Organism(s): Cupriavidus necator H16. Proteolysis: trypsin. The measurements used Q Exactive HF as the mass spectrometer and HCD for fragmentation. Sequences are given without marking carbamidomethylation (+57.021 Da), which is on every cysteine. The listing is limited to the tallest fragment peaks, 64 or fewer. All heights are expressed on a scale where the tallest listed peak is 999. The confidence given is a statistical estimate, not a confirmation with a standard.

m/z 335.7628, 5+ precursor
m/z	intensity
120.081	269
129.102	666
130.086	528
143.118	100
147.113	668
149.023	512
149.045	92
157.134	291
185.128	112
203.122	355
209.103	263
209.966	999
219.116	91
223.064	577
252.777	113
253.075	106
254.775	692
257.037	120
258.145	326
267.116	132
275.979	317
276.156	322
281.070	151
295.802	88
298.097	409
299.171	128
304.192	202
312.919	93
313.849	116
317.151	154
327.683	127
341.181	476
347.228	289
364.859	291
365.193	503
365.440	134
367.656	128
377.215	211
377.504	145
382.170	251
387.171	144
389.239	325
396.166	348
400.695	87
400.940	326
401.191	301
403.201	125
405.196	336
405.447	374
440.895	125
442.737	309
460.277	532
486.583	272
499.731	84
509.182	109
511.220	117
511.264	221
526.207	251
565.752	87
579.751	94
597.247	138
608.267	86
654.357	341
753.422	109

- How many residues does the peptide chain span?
  Length: 15 residues.

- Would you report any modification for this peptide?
  No modifications to list.

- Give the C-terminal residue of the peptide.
  That is lysine (K).

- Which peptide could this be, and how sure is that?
  * GCHLDAHMVGHALEK (99%)

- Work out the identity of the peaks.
  y1	147.113
y1-H2O	129.102
y4	460.277
y1-NH3	130.086
internal-VGHA	365.193
y9+++	341.181
b7++	396.166
y6	654.357
y2-H2O	258.145
y3	389.239
y2	276.156
y8++	442.737
y10+++	364.859
y13+++	486.583
internal-CHLD	526.207
y9++	511.264
y7++	377.215
y5++	299.171
y6++	327.683
y12+++	440.895
y11+++	403.201
b9++	511.220
y7	753.422
b11++	608.267

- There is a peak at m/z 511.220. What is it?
  The ion observed at m/z 511.220 is b9++. It represents the first 9 residues (GCHLDAHMV), charge 2+.

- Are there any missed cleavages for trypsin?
  Missed cleavages: none.